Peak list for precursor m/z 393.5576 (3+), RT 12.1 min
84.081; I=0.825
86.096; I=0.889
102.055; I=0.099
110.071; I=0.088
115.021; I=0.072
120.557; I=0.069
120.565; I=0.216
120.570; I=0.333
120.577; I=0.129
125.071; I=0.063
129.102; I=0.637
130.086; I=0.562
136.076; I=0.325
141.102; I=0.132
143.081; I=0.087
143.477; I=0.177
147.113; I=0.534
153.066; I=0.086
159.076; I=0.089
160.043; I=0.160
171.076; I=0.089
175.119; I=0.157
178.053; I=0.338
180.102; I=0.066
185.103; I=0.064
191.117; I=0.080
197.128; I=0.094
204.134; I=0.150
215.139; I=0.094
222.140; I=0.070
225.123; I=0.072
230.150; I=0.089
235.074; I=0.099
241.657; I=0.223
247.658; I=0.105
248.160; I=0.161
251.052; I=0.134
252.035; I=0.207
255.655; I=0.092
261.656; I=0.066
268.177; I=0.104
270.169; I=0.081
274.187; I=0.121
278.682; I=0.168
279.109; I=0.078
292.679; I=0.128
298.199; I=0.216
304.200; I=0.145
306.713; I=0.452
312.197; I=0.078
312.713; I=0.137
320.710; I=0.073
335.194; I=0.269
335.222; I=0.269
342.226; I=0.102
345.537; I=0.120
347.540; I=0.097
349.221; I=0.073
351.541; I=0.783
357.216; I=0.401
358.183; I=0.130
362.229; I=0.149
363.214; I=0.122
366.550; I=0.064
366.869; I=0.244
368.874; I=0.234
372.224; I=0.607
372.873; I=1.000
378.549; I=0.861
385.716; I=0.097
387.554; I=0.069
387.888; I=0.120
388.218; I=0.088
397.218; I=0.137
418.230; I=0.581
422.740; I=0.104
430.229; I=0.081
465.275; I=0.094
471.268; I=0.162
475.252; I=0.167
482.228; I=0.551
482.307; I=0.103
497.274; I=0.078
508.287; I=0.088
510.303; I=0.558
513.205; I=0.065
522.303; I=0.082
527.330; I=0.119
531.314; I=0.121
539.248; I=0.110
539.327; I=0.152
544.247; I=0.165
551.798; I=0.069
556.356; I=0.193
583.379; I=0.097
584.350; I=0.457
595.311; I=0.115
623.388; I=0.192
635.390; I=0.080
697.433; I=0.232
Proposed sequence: K(cam)RELIM(ox)STK
Confidence in the match: likely
Other contenders: (cam)-KRELIM(ox)STK (unlikely); KRE(cam)LIM(ox)STK (unlikely)
Protein: Chromosome condensation protein dpy-27 (dpy-27, P48996) | Protein positions: 829-837 | Species: Caenorhabditis elegans | Measured neutral mass: 1177.651 Da
Fragment matches (top candidate): 84.081 = K-NH3 immonium | 86.096 = L/I immonium | 102.055 = E immonium | 129.102 = y1-H2O | 130.086 = y1-NH3 | 147.113 = y1 | 230.150 = y2-H2O | 248.160 = y2 | 292.679 = b4²⁺ | 335.194 = y3 | 342.226 = b2 | 349.221 = b5²⁺ | 372.224 = parent-CH4SO³⁺ | 387.554 = parent-H2O³⁺ | 418.230 = y4-CH4SO | 422.740 = b6²⁺ | 465.275 = y8-CH4SO²⁺ | 471.268 = b3 | 482.228 = y4 | 497.274 = y8²⁺ | 531.314 = y5-CH4SO | 556.356 = a4 | 584.350 = b4 | 595.311 = y5 | 697.433 = b5

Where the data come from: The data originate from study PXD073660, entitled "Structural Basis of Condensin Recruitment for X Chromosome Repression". The sample is from Caenorhabditis elegans. Experimental condition: treatment: BS3 cross-linking; dose: 0.5 mM BS3; extract: in-gel trypsin digest of cross-linked bands. Digestion was done with trypsin. Measurements were performed with Orbitrap Ascend as the instrument.